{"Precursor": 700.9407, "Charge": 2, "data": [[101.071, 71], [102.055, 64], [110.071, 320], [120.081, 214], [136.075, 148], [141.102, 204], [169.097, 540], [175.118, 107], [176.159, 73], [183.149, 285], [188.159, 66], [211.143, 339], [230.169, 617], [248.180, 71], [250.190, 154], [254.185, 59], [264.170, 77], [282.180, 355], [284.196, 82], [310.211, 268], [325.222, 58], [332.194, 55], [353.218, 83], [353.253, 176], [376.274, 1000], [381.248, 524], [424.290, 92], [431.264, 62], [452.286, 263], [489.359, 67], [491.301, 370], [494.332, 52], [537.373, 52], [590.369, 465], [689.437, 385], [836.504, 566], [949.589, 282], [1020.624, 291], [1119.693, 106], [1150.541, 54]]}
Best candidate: APIVAIFVVDK[TMT6plex]
Confidence: confident, 99%
PTMs: a TMT 6/10/11-plex tag on K11
Molecular formula: C65[13C]4H114N13[15N]O16
Calculated monoisotopic mass: 1399.8642 Da
Error: +1.9 ppm
Cleavages seen: 9 of 10
Measured neutral mass: 1399.867 Da
Order not fixed by the main ion series: A1-P2
Ions assigned: y1 = 376.27 | y2 = 491.30 | y3 = 590.37 | y4 = 689.44 | y5 = 836.50 | y6 = 949.59 | y7 = 1020.62 | y8 = 1119.69 | b2 = 169.10 | b3 = 282.18 | b4 = 381.25 | b5 = 452.29 | b3-H2O = 264.17 | a2 = 141.10 | a3 = 254.19 | a4 = 353.25 | a5 = 424.29 | internal PI-CO = 183.15 | internal PI = 211.14 | internal IVA = 284.20 | internal PIV = 310.21 | internal AIF = 332.19 | internal VAIF = 431.26 | internal PIVAI = 494.33 | immonium F = 120.08 | intact tag = 230.17

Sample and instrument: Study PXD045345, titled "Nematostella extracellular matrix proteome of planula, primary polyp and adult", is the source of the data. The origin of the sample is Nematostella vectensis. Sample details: material: decellularized mesoglea (extracellular matrix). Cleavage enzyme: trypsin. These spectra were measured on Q Exactive.